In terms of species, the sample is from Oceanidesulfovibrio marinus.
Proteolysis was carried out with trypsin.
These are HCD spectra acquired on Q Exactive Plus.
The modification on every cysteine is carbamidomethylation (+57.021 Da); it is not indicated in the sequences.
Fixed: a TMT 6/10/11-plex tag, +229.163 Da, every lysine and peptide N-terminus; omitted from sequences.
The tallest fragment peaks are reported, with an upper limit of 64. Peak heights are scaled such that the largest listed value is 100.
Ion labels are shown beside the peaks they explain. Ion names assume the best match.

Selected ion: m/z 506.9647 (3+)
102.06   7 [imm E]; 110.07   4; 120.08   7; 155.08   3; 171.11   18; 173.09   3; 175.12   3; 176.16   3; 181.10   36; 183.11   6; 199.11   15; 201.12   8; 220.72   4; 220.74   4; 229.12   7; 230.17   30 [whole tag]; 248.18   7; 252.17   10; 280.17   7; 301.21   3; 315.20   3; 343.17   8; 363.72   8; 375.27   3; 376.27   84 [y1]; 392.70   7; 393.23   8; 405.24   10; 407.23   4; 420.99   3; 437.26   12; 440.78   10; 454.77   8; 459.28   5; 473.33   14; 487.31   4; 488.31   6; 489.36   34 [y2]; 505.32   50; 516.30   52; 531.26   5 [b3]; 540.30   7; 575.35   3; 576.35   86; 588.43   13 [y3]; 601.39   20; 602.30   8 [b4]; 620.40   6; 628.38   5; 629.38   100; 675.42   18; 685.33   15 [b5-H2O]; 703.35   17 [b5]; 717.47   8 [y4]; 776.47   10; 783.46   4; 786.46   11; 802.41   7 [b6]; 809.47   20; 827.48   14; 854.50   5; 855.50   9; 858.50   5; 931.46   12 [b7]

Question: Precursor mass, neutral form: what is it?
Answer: Multiplying (m/z − 1.00728) by 3 gives a neutral mass of 1517.872 Da.

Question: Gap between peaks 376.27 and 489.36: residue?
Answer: The distance between the peaks is 113.09, which fits the residue mass of leucine or isoleucine (L/I), 113.08.

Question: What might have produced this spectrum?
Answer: DGEATVEVIK, probability 0.99

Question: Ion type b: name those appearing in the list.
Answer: b3, b4, b5, b6 and b7.

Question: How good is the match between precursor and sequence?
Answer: The calculated m/z equals 506.9642; accordingly, the error equals +1.1 ppm.

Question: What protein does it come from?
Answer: Restriction endonuclease subunit R (E8L03_10900, A0ABX6NGR6), residues 314 to 323.

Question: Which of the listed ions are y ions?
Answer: y1, y2, y3 and y4.